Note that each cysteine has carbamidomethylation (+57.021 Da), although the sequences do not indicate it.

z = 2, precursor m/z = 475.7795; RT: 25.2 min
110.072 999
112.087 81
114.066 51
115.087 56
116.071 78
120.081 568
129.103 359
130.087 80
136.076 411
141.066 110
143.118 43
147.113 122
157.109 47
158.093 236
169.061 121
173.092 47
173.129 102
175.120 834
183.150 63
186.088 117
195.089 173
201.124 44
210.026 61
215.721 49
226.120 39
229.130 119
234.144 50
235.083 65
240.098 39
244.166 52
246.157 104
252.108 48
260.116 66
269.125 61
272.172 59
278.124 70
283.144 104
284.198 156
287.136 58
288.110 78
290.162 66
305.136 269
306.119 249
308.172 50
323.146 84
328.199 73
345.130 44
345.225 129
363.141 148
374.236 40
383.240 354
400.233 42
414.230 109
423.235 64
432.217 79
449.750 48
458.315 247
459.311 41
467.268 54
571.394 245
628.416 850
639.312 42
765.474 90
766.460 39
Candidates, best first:
- ANHGLLVAR (confidence 99%)
Modifications: none; Explained intensity: 59%; Cleavages seen: 6 of 8; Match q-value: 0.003; Precursor neutral mass: 949.544 Da
What each peak is: 110.07 is immonium H, 112.09 is immonium R-NH3, 157.11 is y1-H2O, 158.09 is a2, 169.06 is b2-NH3, 175.12 is y1, 186.09 is b2, 195.09 is internal-HG, 229.13 is y2-NH3, 246.16 is y2, 252.11 is internal-NH, 284.20 is internal-GLL, 305.14 is b3-H2O, 306.12 is b3-NH3, 308.17 is internal-HGL, 323.15 is b3, 328.20 is y3-NH3, 345.23 is y3, 363.14 is b4-NH3, 383.24 is y7²⁺, 467.27 is prec-NH3²⁺, 571.39 is y5, 628.42 is y6, 765.47 is y7

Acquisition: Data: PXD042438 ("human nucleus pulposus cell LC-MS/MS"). Organism(s): Homo sapiens. Experimental condition: material: nucleus pulposus cells; extract: co-immunoprecipitate, SDS-PAGE in-gel digest. Proteins were proteolysed with trypsin. How were the spectra acquired? On Q Exactive, using HCD.